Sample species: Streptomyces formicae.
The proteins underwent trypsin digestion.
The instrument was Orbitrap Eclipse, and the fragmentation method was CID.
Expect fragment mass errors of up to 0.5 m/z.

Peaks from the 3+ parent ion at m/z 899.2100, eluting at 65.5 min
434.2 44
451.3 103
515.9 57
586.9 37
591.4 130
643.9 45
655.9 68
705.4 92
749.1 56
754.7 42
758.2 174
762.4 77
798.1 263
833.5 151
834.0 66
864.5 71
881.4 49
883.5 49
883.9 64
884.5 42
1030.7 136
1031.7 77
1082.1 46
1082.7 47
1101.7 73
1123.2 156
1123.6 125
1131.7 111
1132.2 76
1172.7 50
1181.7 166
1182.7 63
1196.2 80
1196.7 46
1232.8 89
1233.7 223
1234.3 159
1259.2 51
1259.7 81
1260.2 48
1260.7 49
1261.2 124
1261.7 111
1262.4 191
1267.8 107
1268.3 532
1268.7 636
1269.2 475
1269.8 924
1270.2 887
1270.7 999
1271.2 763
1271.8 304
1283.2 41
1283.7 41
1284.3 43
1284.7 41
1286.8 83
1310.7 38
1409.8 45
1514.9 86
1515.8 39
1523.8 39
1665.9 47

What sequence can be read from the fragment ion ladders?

The 3+ precursor at m/z 899.2100 corresponds to a neutral mass of 2694.608 Da.

Beginning at water plus a proton (19.018), read the y ions from the C-terminus:
y1 451.3: +432.3 = K(+304.21)
y2 883.5: +432.2 = K(+304.21)
y3 1030.7: +147.2 = F
y4 1101.7: +71.0 = A
y5 1172.7: +71.0 = A
y6 1286.8: +114.1 = N
y8 1514.9: +228.1 = a mass that would fit D + L/I, or E + V, or M + P, or N + N
Beyond the last y ion, up to the whole peptide (MH+): 1180.7 = an unassigned stretch

b series, N-terminal residue first, counted from a proton (1.007):
b ion 1181.7: +1180.7 = an unassigned stretch
b ion 1310.7: +129.0 = E
b ion 1409.8: +99.1 = V
b ion 1523.8: +114.0 = N
b ion 1665.9: +142.1 = possibly A + A
The whole peptide (MH+ - H2O) lies 1011.7 above the last b ion, matching an unassigned stretch

From these steps alone: <gap 1180.7>EVNAAFK(tmtpro)K(tmtpro).

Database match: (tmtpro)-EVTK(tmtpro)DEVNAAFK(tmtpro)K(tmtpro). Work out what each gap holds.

The gap of 1180.7 is (tmtpro)-EVTK(tmtpro)D, calculated 1180.695.
Total: 2694.606 Da calculated, 2694.608 Da from the precursor.

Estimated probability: 99%
Annotated peaks: y1 at 451.3, y3^2+ at 515.9, y5^2+ at 586.9, b5^2+ at 591.4, y6^2+ at 643.9, b6^2+ at 655.9, b7^2+ at 705.4, y8^2+ at 758.2, b8^2+ at 762.4, b9^2+ at 798.1, b10^2+ at 833.5, y2 at 883.5, y3 at 1030.7, y11^2+ at 1082.1, y4 at 1101.7, b12^2+ at 1123.6, y12^2+ at 1131.7, y5 at 1172.7, b5 at 1181.7, b5 M+1 at 1182.7, y6-NH3 at 1269.8, y6 at 1286.8, b6 at 1310.7, b7 at 1409.8, y8 at 1514.9, y8 M+1 at 1515.8, b8 at 1523.8, b10 at 1665.9